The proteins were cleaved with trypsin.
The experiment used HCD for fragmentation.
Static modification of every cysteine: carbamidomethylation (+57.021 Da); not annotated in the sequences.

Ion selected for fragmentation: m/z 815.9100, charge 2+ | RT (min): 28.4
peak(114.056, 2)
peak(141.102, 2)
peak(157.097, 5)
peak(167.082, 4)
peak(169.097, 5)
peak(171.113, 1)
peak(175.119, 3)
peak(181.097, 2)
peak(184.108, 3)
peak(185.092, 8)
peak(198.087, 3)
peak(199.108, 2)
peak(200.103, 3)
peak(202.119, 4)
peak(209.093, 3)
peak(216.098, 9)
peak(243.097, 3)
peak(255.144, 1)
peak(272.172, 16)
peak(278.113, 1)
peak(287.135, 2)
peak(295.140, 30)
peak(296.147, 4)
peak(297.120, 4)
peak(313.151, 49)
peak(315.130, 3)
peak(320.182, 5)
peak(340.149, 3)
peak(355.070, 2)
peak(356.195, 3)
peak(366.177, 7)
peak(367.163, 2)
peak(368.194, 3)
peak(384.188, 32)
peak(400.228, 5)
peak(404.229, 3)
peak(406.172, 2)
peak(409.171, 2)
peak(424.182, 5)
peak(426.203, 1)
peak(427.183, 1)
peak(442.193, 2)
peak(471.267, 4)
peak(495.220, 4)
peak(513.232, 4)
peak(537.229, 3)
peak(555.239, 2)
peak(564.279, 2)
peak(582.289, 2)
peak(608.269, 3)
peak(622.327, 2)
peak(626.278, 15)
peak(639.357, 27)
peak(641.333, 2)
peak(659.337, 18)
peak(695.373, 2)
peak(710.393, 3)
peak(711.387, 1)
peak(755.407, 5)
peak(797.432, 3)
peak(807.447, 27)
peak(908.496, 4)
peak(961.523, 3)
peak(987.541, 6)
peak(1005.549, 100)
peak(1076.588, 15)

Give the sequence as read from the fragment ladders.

The precursor has m/z 815.9100 and charge 2+, which gives a neutral mass of 1629.805 Da.

In the y series, reading runs from the C-terminus and begins at water plus a proton (19.018):
y1 175.119: +156.101 = R
y2 272.172: +97.053 = P
y3 400.228: +128.056 = Q
y4 471.267: +71.039 = A
y6 639.357: +168.090 = a gap that fits A + P (order open)
y7 710.393: +71.036 = A
y8 807.447: +97.054 = P
y9 908.496: +101.049 = T
y10 1005.549: +97.053 = P
y11 1076.588: +71.039 = A
Step from the last y ion to MH+: 554.22 = a gap of unknown composition

Beginning at a proton (1.007), read the b ions from the N-terminus:
b1 114.056: +113.049 = A with the terminal +42.01
b2 243.097: +129.041 = E
b3 340.149: +97.052 = P
b4 427.183: +87.034 = S
b5 555.239: +128.056 = Q
b6 626.278: +71.039 = A

Result: (ac)-AEPSQAPTPA{168.090}AQPR, incomplete where a mass is shown.

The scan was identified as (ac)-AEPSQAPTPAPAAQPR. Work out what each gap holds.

- PA: calculated 168.090, observed 168.090
The whole peptide comes to 1629.811 Da, against 1629.805 measured.

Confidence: 99%
Peak labels: 114.06 is b_1 | 141.10 is int(AP-CO) | 157.10 is int(PS-CO) | 167.08 is int(PS-H2O) | 169.10 is int(AP) | 171.11 is int(PT-CO) | 175.12 is y_1 | 181.10 is int(PT-H2O) | 185.09 is int(PS) | 198.09 is int(SQ-H2O) | 199.11 is int(PT) | 200.10 is int(QA) | 216.10 is int(SQ) | 243.10 is b_2 | 255.14 is y_2-NH3 | 272.17 is y_2 | 287.14 is int(SQA) | 295.14 is int(PSQ-H2O) | 313.15 is int(PSQ) | 340.15 is b_3 | 368.19 is int(PAAQ) | 384.19 is int(PSQA) | 400.23 is y_3 | 404.23 is y_8 2+ | 409.17 is b_4-H2O | 427.18 is b_4 | 442.19 is int(EPSQ) | 471.27 is y_4 | 537.23 is b_5-H2O | 555.24 is b_5 | 582.29 is int(PSQAPT) | 608.27 is b_6-H2O | 622.33 is y_6-NH3 | 626.28 is b_6 | 639.36 is y_6 | 710.39 is y_7 | 807.45 is y_8 | 908.50 is y_9 | 987.54 is y_10-H2O | 1005.55 is y_10 | 1076.59 is y_11